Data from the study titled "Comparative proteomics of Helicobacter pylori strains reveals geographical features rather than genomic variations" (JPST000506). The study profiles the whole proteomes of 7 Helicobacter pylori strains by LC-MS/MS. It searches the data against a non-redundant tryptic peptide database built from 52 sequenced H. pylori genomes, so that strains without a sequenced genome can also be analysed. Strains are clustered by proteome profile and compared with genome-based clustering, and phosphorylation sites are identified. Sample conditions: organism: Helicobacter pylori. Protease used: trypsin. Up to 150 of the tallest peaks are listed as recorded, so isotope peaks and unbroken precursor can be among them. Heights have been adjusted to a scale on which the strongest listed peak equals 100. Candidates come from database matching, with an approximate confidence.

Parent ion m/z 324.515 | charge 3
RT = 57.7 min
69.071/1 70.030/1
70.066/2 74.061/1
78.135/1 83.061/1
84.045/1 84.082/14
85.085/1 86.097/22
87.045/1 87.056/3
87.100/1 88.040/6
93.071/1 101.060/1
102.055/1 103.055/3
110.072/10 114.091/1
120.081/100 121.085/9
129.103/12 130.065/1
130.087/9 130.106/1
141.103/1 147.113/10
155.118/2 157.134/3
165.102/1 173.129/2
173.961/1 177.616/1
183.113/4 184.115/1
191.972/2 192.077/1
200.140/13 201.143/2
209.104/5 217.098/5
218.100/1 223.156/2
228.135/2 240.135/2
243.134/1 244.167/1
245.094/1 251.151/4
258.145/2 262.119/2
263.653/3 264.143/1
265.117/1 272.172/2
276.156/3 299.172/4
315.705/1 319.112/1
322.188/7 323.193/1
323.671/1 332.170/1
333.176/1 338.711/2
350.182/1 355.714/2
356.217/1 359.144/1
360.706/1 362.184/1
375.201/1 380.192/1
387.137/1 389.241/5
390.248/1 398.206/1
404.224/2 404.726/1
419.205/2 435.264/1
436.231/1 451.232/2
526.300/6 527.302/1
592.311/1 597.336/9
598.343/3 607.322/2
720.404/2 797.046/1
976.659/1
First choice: FNLAHIEK, 99%
Modifications: none; Elemental formula: C45H70N12O12; Explained intensity: 81%; Bond coverage: 6 of 7; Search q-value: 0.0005; Taxon: Helicobacter pylori; Observed mass: 970.523 Da; Order not shown by the fragments: F1-N2
Labelled peaks:
74.061: y1++
84.045: immonium E-H2O
84.082: immonium K-NH3
85.085: immonium K-NH3 isotope
86.097: immonium L/I
87.056: immonium N
87.100: immonium L/I isotope
102.055: immonium E
110.072: immonium H
120.081: immonium F
121.085: immonium F isotope
129.103: y1-H2O
130.087: y1-NH3
130.106: y1-H2O isotope
147.113: y1
200.140: internal NL-CO
201.143: internal NL-CO isotope
209.104: internal AH
223.156: internal HI-CO
228.135: internal NL
243.134: internal IE
245.094: b2-NH3
251.151: internal HI
258.145: y2-H2O
262.119: b2
263.653: y4++
276.156: y2
299.172: y5++
322.188: internal LAH
323.193: internal LAH isotope
355.714: y6++
356.217: y6++ isotope
362.184: internal HIE-H2O
375.201: b3
380.192: internal HIE
389.241: y3
390.248: y3 isotope
404.224: y7-NH3++
404.726: y7-NH3++ isotope
436.231: internal NLAH
451.232: internal AHIE
526.300: y4
527.302: y4 isotope
597.336: y5
598.343: y5 isotope